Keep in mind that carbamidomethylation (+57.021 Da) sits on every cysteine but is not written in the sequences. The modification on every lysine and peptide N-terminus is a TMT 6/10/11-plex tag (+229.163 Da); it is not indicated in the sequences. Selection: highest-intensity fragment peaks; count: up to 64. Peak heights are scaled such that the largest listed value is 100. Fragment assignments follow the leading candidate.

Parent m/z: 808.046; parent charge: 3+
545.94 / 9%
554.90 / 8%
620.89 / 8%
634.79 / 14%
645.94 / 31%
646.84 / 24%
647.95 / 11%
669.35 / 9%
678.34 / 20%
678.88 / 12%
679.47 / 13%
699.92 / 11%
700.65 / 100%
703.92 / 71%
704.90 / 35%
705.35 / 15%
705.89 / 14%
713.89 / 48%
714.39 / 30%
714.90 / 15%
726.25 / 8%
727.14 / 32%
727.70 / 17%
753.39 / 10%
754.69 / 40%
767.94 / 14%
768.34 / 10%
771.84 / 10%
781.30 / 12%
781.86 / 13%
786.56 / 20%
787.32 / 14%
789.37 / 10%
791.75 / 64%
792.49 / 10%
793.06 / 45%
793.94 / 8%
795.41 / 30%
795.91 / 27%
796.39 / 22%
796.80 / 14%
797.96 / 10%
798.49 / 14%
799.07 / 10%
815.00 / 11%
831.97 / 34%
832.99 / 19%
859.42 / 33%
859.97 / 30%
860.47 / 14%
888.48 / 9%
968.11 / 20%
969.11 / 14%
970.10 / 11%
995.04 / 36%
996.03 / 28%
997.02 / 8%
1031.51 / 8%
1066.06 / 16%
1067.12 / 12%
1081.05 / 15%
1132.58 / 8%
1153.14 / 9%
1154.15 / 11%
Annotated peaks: 554.90 (b3-NH3 or b8^2+) | 678.34 (b10^2+) | 703.92 (y7) | 704.90 (y7 isotope) | 713.89 (b11^2+) | 795.41 (b12^2+) | 831.97 (y8) | 832.99 (y8 isotope) | 859.42 (b13^2+) | 995.04 (y9) | 996.03 (y9 isotope) | 1066.06 (y10) | 1067.12 (y10 isotope) | 1153.14 (y11)
Sequences that fit:
1. ARDEGSYTCSAYQGSQAVSR	very high
Molecular formula: C96[13C]4H157N30[15N]O37S | Calculated mass: 2421.1182 Da | Matched intensity: 31% | Backbone bonds with an ion: 5 of 19 | Protein match: Papilin (PAPLN, O95428) | Protein positions: 1194-1213 | Residues the ladder does not order: A1-C9, G14-R20

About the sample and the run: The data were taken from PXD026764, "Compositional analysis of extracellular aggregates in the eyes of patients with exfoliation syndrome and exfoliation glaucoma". In terms of species, the sample is from Homo sapiens. Capsules decellularized, lysed in SDS, S-trap trypsin digestion, TMT 11-plex labeling, pH 9 reversed-phase step elution by ACN percentage, then low-pH C18 nanoLC on Orbitrap Fusion with MS3 reporter detection. The sample: material: lens capsule; fraction: 17% acetonitrile elution step. Proteolytic enzyme: trypsin. Precursors were fragmented using CID; instrument: Orbitrap Fusion. The fragment scans are low resolution (about ±0.5 m/z).